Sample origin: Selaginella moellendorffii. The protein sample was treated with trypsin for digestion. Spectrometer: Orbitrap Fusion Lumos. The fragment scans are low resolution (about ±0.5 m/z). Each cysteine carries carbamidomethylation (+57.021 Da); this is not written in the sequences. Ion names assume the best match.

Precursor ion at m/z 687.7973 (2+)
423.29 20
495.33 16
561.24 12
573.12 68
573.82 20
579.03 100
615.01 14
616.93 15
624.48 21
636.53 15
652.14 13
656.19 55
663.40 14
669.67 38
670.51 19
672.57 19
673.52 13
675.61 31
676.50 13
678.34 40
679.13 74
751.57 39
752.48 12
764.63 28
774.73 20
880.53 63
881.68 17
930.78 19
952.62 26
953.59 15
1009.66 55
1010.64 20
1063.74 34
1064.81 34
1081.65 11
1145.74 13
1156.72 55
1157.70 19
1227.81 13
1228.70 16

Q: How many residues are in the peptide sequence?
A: It has 11 residues.

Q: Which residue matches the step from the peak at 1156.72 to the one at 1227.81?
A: A residue mass of 71.04, that of alanine (A), matches the observed gap of 71.09.

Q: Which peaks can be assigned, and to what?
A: 423.29 [y3], 636.53 [y5], 751.57 [y6], 880.53 [y7], 1009.66 [y8], 1156.72 [y9], 579.03 [y9 2+], 1227.81 [y10], 495.33 [b4], 624.48 [b5], 952.62 [b8], 1081.65 [b9], 1228.70 [b10], 679.13 [prec-H2O 2+], 752.48 [y6 isotope], 881.68 [y7 isotope], 953.59 [b8 isotope], 1010.64 [y8 isotope], 1157.70 [y9 isotope]

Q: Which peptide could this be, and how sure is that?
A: FAFEEDNVEM(+15.99)K
Confidence: 99%
Lower-ranked matches: none